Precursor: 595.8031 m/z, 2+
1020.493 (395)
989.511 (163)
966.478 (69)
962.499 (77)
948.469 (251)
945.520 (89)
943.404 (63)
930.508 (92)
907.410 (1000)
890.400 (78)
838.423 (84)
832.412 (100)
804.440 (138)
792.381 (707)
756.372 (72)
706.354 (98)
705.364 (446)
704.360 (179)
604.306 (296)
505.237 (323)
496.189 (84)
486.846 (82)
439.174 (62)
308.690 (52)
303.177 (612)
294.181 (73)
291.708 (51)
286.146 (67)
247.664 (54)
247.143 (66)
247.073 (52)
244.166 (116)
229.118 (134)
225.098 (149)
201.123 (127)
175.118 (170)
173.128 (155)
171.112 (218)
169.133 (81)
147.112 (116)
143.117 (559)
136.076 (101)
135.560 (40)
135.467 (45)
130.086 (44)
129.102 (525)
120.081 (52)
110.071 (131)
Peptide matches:
1. GIIDSTVSDQR [almost certain]
PTMs: none
Precursor error: -1.9 ppm
Share of listed intensity explained: 54%
Backbone bonds with an ion: 7 of 10
Source protein: Plasma membrane calcium-transporting ATPase 1 (ATP2B1, P20020)
Stretches of unproven order: G1-I2, S5-T6, S8-D9
Marked peaks: [(175.12, "y(1)"), (303.18, "y(2)"), (505.24, "y(4)"), (604.31, "y(5)"), (792.38, "y(7)"), (907.41, "y(8)"), (1020.49, "y(9)"), (171.11, "b(2)"), (143.12, "a(2)"), (173.13, "TV-CO internal"), (201.12, "TV internal"), (229.12, "ID internal")]

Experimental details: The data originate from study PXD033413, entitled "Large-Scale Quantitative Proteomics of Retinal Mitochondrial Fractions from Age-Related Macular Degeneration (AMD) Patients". Origin (species): Homo sapiens. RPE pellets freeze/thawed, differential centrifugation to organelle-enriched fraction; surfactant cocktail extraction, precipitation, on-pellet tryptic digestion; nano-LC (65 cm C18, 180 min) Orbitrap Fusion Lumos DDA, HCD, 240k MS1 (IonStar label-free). Sample details: material: retinal pigment epithelium, organelle-enriched fraction; clinical group: no AMD (Minnesota Grading System stage 1). Cleaved with trypsin. Instrument for these spectra: Orbitrap Fusion Lumos.